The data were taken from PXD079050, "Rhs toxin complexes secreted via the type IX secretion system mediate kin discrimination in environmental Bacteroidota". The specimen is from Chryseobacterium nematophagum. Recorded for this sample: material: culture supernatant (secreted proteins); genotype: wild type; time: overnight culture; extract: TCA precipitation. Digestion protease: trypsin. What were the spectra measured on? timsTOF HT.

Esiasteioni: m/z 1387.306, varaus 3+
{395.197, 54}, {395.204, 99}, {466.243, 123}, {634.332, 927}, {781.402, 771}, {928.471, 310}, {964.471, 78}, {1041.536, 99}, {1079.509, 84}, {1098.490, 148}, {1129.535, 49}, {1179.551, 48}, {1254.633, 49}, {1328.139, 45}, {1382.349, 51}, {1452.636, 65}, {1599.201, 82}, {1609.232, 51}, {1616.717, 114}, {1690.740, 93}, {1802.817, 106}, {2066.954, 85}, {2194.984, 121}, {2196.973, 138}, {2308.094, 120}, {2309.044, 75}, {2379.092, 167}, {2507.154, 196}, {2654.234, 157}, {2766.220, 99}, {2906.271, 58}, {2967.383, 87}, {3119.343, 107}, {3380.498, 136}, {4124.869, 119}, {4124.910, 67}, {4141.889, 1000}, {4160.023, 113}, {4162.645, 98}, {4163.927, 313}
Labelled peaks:
395.204 → y3
466.243 → y4
634.332 → y6
781.402 → y7
928.471 → y8
1041.536 → y9
1802.817 → y16
2066.954 → y18
2194.984 → y19
2308.094 → y20
2379.092 → y21
2507.154 → y23
2654.234 → y24
964.471 → b10
1079.509 → b11
3119.343 → b30
Putative IDs:
#1 SNVGTFSTGLDDPTNFGAALQYTC[Carbamidomethyl]TNNGNTLFFPAAGYR, strong
Chemical formula: C183H267N49O61S | Calculated mass: 4158.9018 Da | Share of listed intensity explained: 53% | Bond coverage: 15 of 38 | Source protein: Fibrobacter succinogenes major paralogous domain-containing protein (D1632_03365, A0A3M7LE72) | Precursor neutral mass: 4158.896 Da | Residues whose order the peaks leave open: S1-L10, D12-N15, G17-A18, Y22-T23, C24-T30, P34-A35, G37-R39